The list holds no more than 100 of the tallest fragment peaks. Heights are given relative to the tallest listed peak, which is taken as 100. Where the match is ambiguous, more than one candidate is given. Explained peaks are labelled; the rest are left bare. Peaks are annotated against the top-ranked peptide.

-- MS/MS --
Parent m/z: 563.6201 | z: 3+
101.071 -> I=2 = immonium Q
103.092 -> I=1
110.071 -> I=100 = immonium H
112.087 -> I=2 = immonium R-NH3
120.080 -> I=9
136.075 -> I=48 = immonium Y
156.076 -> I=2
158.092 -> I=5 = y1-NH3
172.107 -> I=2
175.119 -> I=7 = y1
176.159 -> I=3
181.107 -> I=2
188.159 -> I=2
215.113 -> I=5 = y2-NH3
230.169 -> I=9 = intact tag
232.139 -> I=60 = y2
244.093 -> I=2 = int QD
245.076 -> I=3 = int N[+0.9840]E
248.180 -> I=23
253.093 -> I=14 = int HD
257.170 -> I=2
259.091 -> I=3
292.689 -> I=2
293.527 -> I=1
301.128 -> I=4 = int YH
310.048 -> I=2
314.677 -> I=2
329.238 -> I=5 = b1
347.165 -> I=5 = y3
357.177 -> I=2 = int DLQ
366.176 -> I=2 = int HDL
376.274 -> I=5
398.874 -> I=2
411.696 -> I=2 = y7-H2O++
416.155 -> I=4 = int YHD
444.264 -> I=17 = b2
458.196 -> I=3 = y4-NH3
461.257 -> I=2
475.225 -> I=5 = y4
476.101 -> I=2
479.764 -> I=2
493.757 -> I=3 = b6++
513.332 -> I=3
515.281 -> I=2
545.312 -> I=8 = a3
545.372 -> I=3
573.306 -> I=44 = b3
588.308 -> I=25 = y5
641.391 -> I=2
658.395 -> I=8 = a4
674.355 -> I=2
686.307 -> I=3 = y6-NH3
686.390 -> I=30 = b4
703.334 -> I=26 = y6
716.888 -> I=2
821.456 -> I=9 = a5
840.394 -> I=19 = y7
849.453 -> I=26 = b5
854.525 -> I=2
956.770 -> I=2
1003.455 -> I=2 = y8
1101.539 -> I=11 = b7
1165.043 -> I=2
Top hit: [+229.1629]-VN[+0.9840]ELYHDLQDGR (prob. 99%)
Modified residues: a TMT 6/10/11-plex tag on the N-terminus and deamidation on N2
Molecular formula: C70[13C]4H114N19[15N]O25
Precursor error: +1.0 ppm
Share of listed intensity explained: 85%
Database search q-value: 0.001
Organism: Nematostella vectensis
Order not shown by the fragments: none

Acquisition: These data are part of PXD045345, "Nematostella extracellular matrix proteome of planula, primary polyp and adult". Sample species: Nematostella vectensis. Sample conditions: material: decellularized mesoglea (extracellular matrix). Proteolysis: trypsin. Acquisition instrument: Q Exactive.